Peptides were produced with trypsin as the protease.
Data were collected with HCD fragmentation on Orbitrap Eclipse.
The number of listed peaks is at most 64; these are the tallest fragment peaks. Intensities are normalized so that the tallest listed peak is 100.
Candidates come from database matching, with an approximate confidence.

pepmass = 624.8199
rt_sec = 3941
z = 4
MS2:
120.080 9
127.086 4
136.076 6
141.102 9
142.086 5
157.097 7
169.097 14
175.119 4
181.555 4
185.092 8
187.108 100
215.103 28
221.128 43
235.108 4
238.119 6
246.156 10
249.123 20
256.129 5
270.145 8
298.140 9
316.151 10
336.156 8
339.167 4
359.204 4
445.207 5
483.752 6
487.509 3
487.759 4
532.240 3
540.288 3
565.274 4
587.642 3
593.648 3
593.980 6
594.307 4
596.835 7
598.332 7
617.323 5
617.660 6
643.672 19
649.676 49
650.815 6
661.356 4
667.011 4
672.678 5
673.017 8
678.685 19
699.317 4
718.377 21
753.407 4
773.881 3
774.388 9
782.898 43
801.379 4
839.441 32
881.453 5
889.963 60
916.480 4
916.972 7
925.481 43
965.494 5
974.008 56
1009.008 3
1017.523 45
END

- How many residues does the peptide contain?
  Peptide length = 21 residues.

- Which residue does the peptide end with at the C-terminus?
  Arginine, written R.

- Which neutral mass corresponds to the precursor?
  In daltons, 2495.250, from (m/z − 1.00728) × 4.

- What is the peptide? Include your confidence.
  DVTFSPATIENELIKFC(+57.02)REAR
P(correct): 99%

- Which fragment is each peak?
  imm. F 120.080, int PA-CO 141.102, int SP-CO 157.097, int PA 169.097, y1 175.119, int SP 185.092, a2 187.108, b2 215.103, int TF-CO 221.128, int FS 235.108, int SPA-H2O 238.119, y2 246.156, int TF 249.123, int SPA 256.129, int PAT 270.145, b3-H2O 298.140, b3 316.151, int TFS 336.156, b4-H2O 445.207, y7(2+) 483.752, b5-H2O 532.240, y8(2+) 540.288, y14(3+) 593.648, y14(3+) 13C 593.980, y9(2+) 596.835, y15(3+) 617.323, y15(3+) 13C 617.660, y16(3+) 649.676, y10(2+) 661.356, y17(3+) 678.685, y11(2+) 718.377, y12-NH3(2+) 774.388, y12(2+) 782.898, b8-H2O 801.379, y13(2+) 839.441, y14-NH3(2+) 881.453, y14(2+) 889.963, y15-H2O(2+) 916.480, y15-NH3(2+) 916.972, y15(2+) 925.481, y16-NH3(2+) 965.494, y16(2+) 974.008, y17-NH3(2+) 1009.008, y17(2+) 1017.523

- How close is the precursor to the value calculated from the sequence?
  With a calculated m/z of 624.8192, the error comes to +1.1 ppm.

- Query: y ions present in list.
  y1, y2, y7, y8, y9, y10, y11, y12, y13, y14, y15, y16 and y17.

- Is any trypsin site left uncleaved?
  2 skipped, after K15 and R18.